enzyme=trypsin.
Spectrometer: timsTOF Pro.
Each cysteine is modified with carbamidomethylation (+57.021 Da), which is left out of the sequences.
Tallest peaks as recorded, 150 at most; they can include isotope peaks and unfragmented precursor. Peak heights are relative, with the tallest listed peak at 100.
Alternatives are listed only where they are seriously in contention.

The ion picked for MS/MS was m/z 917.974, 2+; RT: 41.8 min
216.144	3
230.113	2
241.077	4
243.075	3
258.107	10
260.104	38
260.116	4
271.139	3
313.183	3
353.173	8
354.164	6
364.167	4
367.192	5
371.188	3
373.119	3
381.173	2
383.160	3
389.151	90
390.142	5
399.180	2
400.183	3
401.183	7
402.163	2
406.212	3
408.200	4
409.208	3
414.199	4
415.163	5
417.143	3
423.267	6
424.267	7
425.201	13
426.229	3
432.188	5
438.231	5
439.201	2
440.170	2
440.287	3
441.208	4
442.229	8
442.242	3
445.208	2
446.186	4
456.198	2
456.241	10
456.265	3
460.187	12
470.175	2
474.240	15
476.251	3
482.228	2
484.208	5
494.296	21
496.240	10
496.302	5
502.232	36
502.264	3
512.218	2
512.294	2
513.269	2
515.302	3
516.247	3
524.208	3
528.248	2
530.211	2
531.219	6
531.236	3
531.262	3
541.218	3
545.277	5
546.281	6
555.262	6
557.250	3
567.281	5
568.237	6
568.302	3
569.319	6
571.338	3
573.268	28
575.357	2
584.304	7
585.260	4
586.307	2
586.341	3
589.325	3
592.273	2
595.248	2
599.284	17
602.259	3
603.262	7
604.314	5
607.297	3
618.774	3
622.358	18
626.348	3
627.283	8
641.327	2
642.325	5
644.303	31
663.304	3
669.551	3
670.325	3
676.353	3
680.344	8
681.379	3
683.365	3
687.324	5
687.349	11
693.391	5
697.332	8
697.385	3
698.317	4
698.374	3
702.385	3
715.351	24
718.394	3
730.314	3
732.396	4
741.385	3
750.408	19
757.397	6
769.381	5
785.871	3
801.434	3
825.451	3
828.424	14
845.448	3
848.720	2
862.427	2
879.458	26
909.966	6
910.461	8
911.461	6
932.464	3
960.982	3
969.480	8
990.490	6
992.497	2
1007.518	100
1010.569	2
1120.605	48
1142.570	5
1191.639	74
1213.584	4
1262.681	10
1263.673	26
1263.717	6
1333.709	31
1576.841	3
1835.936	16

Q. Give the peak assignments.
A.
m/z 230.113: int. QE-CO
m/z 243.075: b2-NH3
m/z 258.107: int. QE
m/z 260.104: b2
m/z 271.139: int. AQA
m/z 389.151: b3
m/z 423.267: y3
m/z 442.229: int. QEIA
m/z 474.240: a4
m/z 476.251: int. QAYL
m/z 494.296: y4
m/z 502.232: b4
m/z 545.277: a5
m/z 555.262: b5-H2O
m/z 573.268: b5
m/z 622.358: y5
m/z 627.283: b6-NH3
m/z 644.303: b6
m/z 676.353: y6-NH3
m/z 687.349: a7
m/z 693.391: y6
m/z 697.332: b7-H2O
m/z 698.317: b7-NH3
m/z 715.351: b7
m/z 750.408: y7
m/z 828.424: b8
m/z 862.427: y8-NH3
m/z 879.458: y8
m/z 990.490: y9-NH3
m/z 1007.518: y9
m/z 1120.605: y10
m/z 1142.570: b11
m/z 1191.639: y11
m/z 1213.584: b12
m/z 1262.681: y12
m/z 1333.709: y13

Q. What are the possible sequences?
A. MQEIAAAIQEGAQAYLK
Posterior probability: 99%

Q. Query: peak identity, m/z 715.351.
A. The ion b7 accounts for m/z 715.351: the first 7 residues (MQEIAAA), charge 1+.

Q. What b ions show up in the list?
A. b2, b3, b4, b5, b6, b7, b8, b11 and b12.